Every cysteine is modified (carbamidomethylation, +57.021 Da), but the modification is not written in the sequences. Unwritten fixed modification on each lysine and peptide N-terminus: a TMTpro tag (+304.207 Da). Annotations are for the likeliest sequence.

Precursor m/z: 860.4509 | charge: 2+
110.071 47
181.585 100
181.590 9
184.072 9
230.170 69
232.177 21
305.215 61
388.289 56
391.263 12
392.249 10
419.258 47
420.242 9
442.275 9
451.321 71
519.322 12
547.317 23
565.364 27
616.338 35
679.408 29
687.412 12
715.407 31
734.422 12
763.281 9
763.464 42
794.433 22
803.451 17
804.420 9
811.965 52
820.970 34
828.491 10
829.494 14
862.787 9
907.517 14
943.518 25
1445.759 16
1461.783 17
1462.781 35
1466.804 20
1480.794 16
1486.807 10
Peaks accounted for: 451.321 -> y1 | 305.215 -> whole tag | 419.258 -> b1 | 616.338 -> b3-H3PO4 | 715.407 -> b4-H3PO4 | 679.408 -> y3 | 565.364 -> y2 | 943.518 -> b6-H3PO4 | 547.317 -> b2 | 794.433 -> y4 | 907.517 -> y5 | 391.263 -> a1 | 519.322 -> a2 | 828.491 -> b5-H3PO4
Peptide call: NQS(+79.97)VIDNNK
ID confidence: high, 99%
Alternatives: none close
PTMs: phosphorylation on S3; Elemental formula: C57[13C]14H121N16[15N]4O26P; Calculated mass: 1718.8850 Da; Explained intensity: 39%; Cleavages seen: 7 of 8; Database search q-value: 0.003; Protein: Ran-binding protein, putative (PF3D7_1353400, Q8IDG6); Taxon: Plasmodium falciparum; Observed mass: 1718.887 Da

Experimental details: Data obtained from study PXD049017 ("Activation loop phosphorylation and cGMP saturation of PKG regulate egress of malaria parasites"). Sample: Plasmodium falciparum 3D7. Sample conditions: strain: 3D7; material: schizonts; treatment: compound 2 for 2 h then washout for 15 min; extract: phosphopeptides (SMOAC TiO2 and Fe-NTA), high pH reversed-phase fraction; tmt mix: PKG-GFP control, pkg T695A and pkg T695E lines (rapamycin treated), 3 biological x 2 technical replicates; fraction: 4. Protein digestion was performed with trypsin. The instrument was Orbitrap Eclipse, and the fragmentation method was HCD.